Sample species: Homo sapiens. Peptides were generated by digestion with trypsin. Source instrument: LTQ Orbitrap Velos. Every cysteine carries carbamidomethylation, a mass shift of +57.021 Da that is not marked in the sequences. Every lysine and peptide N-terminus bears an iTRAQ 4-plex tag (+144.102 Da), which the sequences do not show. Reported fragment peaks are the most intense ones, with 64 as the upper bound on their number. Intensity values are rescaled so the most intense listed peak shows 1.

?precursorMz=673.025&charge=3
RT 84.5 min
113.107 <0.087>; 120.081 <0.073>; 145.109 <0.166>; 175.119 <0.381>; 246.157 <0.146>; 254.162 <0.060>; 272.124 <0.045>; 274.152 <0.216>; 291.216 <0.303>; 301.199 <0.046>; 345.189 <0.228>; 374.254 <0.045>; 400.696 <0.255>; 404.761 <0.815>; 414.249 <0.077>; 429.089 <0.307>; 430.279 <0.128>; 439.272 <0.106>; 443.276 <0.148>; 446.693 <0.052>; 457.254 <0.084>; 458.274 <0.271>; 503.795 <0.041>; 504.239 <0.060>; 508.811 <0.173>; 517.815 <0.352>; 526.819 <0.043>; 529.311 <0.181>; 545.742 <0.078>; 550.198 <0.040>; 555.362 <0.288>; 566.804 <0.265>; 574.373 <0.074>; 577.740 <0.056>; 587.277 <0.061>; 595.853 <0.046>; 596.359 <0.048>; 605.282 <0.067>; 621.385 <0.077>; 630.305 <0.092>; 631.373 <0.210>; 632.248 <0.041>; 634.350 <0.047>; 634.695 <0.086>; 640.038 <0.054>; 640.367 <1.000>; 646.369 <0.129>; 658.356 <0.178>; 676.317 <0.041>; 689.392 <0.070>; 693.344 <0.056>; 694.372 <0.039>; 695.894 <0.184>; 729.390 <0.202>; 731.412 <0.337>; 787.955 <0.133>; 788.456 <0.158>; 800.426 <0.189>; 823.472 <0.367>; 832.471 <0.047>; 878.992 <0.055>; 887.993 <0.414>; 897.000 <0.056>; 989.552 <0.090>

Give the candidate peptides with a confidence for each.
EALAEAALES[Phospho]PRPALVR
Confidence: high, 99%

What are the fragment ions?
whole tag at 145.109, y1 at 175.119, a1 at 246.157, internal-PR at 254.162, internal-AEA at 272.124, b1 at 274.152, b2 at 345.189, y7++ at 404.761, a3 at 430.279, y8-H3PO4++ at 439.272, b3 at 458.274, y9-H3PO4++ at 503.795, b4 at 529.311, internal-ES[Phospho]PR at 550.198, y5 at 555.362, y11-H3PO4++ at 595.853, y11-H3PO4++ isotope at 596.359, y12-H3PO4++ at 631.373, p-H3PO4+++ at 640.367, b5 at 658.356, y13-H3PO4++ at 695.894, b6 at 729.390, y15-H3PO4++ at 787.955, y15-H3PO4++ isotope at 788.456, b7 at 800.426

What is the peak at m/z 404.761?
The peak at m/z 404.761 belongs to y7++, i.e. the last 7 residues (PRPALVR), charge 2+.

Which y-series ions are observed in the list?
y1, y5 and y7.